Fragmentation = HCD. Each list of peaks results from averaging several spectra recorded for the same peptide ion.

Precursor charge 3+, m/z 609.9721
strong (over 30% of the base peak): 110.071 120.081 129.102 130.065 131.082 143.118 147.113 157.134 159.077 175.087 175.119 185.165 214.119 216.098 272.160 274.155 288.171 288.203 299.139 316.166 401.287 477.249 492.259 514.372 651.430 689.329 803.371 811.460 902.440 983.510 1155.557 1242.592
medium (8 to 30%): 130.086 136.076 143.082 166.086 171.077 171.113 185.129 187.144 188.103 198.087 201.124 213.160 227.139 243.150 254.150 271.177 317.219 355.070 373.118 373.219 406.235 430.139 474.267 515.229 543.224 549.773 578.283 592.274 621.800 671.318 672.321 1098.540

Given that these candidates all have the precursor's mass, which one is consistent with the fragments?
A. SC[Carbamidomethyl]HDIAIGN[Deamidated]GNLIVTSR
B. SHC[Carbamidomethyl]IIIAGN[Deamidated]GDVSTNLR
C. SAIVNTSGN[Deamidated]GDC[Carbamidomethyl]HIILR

C, i.e. SAIVNTSGN[Deamidated]GDC[Carbamidomethyl]HIILR.

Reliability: 0.99
Annotated peaks: 175.12: y1 | 272.16: b3 | 401.29: y3 | 110.07: imm. H | 159.08: b2 | 514.37: y4 | 1155.56: y10 | 983.51: y8 | 131.08: a2 | 288.20: y2 | 811.46: y6 | 1242.59: y11 | 492.26: y8++ | 651.43: y5 | 578.28: y10++ | 549.77: y9++ | 1098.54: y9 | 621.80: y11++ | 406.24: y6++ | 672.32: y12++ | 271.18: y2-NH3 | 254.15: b3-H2O